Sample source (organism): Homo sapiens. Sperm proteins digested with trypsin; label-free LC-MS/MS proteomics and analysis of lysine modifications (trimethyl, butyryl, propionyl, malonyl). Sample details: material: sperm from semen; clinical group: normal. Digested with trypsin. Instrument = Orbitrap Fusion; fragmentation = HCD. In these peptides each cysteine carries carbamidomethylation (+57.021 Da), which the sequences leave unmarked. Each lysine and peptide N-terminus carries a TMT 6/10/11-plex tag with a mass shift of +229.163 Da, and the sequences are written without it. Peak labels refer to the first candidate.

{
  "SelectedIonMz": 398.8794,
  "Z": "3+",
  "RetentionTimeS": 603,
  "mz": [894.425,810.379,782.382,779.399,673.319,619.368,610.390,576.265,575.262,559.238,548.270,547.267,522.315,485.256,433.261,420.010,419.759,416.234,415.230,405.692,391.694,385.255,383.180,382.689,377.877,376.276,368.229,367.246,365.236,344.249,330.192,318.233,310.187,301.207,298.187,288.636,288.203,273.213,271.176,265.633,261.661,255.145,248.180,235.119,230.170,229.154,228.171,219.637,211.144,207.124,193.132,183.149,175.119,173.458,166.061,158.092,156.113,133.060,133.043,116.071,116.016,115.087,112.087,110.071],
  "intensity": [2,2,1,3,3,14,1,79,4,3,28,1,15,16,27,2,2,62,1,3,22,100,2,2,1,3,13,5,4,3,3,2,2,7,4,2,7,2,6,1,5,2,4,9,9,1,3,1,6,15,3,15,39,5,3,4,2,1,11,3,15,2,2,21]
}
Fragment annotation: {"110.071": "immonium H", "112.087": "immonium R-NH3", "133.043": "immonium C(cam)", "158.092": "y1-NH3", "175.119": "y1", "183.149": "internal-PI-CO", "193.132": "y3 2+", "207.124": "internal-PH-CO", "211.144": "internal-PI", "230.170": "intact tag", "235.119": "internal-PH", "261.661": "y4 2+", "271.176": "y2-NH3", "273.213": "a1", "288.203": "y2", "301.207": "b1", "310.187": "y5 2+", "367.246": "y3-H2O", "368.229": "y3-NH3", "385.255": "y3", "405.692": "b5 2+", "416.234": "b2", "522.315": "y4", "548.270": "a3", "576.265": "b3", "619.368": "y5", "673.319": "b4", "779.399": "y6", "782.382": "a5", "810.379": "b5", "894.425": "y7"}
Leading candidate: ADCPHPIR 99%
Modified residues: only the fixed ones
Molecular formula: C48[13C]4H84N15[15N]O14S
Theoretical neutral mass: 1193.6178 Da
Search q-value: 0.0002
Protein: Trafficking protein particle complex subunit 11 (TRAPPC11, Q7Z392)
Protein's organism: Homo sapiens
Residues the ladder does not order: none